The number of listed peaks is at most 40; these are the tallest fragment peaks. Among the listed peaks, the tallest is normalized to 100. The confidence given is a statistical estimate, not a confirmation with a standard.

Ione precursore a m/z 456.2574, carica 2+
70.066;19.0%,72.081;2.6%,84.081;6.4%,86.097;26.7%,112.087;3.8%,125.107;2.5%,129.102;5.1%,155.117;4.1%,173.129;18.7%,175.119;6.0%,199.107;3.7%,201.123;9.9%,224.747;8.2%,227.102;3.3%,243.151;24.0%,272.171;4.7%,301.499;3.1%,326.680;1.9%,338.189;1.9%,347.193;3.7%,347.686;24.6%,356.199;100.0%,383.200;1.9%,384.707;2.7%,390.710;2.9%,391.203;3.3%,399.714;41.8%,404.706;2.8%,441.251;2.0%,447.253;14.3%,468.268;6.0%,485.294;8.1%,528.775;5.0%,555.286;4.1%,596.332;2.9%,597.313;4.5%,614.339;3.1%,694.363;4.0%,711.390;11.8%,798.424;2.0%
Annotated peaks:
175.119  y1
272.171  y2
485.294  y4
243.151  y4(2+)
614.339  y5
711.390  y6
356.199  y6(2+)
798.424  y7
399.714  y7(2+)
201.123  b2
468.268  y4-NH3
596.332  y5-H2O
597.313  y5-NH3
694.363  y6-NH3
347.193  y6-H2O(2+)
347.686  y6-NH3(2+)
390.710  y7-H2O(2+)
391.203  y7-NH3(2+)
173.129  a2
447.253  precursor-H2O(2+)
199.107  int PE-CO
227.102  int PE
70.066  imm P
86.097  imm L/I
112.087  imm R-NH3
Interpretation: LSPEGRPR (prob. 0.99)
Elemental formula: C38H66N14O12
Error: +2.0 ppm
Intensity explained: 87%
Cleavages seen: 6 of 7
Protein: Mannose-6-phosphate isomerase (OGH68_13770, A0ABY6I623)
Location: 47-54
Protein's organism: Streptomyces peucetius

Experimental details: The sample was obtained from Streptomyces peucetius subsp. caesius. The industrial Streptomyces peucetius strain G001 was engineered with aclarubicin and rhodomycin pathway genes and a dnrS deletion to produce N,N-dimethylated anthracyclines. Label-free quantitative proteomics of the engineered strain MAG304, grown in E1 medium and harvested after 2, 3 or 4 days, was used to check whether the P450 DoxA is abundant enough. Cleaved with trypsin. Run on Q Exactive HF, fragmented with HCD.